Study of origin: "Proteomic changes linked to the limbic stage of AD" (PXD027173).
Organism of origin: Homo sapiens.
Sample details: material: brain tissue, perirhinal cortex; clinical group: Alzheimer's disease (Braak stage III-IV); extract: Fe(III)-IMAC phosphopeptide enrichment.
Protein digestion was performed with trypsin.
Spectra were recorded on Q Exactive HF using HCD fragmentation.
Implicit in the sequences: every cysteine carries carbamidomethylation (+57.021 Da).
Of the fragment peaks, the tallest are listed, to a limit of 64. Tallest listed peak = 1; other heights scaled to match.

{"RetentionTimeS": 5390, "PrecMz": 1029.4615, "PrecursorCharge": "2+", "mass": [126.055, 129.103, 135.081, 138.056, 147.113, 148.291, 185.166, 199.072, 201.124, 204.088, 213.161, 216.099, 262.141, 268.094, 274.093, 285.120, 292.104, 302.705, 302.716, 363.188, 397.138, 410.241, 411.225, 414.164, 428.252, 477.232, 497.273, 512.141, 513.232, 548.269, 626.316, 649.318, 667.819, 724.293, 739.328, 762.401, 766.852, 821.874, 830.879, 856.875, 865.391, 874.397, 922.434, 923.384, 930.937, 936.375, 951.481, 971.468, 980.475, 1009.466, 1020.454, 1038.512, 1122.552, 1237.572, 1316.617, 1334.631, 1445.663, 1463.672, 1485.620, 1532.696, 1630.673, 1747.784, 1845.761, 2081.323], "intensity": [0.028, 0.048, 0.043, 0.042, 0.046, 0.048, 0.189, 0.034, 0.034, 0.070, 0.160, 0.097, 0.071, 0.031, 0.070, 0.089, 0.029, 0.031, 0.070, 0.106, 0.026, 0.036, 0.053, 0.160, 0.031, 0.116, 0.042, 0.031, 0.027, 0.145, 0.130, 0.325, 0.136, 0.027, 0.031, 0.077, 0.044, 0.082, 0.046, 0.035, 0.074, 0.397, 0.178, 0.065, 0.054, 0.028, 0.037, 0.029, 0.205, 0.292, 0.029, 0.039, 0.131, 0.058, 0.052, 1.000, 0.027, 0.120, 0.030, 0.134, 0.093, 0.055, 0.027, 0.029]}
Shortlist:
1. VISQS(+79.97)EPDLSCITANTDK, probability 99%
Elemental formula: C81H137N22O36PS
Theoretical neutral mass: 2056.9024 Da
Matched intensity: 82%
Bonds covered: 15 of 17
From protein: Voltage-dependent R-type calcium channel subunit alpha-1E (CACNA1E, Q15878)
Neutral mass: 2056.908 Da
Ions assigned:
129.103,y1-H2O
147.113,y1
185.166,a2
201.124,IS internal
213.161,b2
216.099,SQ internal
262.141,y2
363.188,y3
410.241,b4-H2O
411.225,b4-NH3
428.252,b4
477.232,y4
497.273,b5-H3PO4
512.141,SQS(+79.97)E internal
548.269,y5
626.316,b6-H3PO4
649.318,y6
667.819,y12++
724.293,b6
762.401,y7
766.852,y14-H3PO4++
830.879,y15-H3PO4++
874.397,y16-H3PO4++
922.434,y8
923.384,y16++
930.937,y17-H3PO4++
936.375,b8
951.481,b9-H3PO4
980.475,precursor-H3PO4++
1009.466,y9
1020.454,precursor-H2O++
1038.512,b10-H3PO4
1122.552,y10
1237.572,y11
1316.617,y12-H2O
1334.631,y12
1445.663,y13-H2O
1463.672,y13
1532.696,y14-H3PO4
1630.673,y14
1747.784,y16-H3PO4
1845.761,y16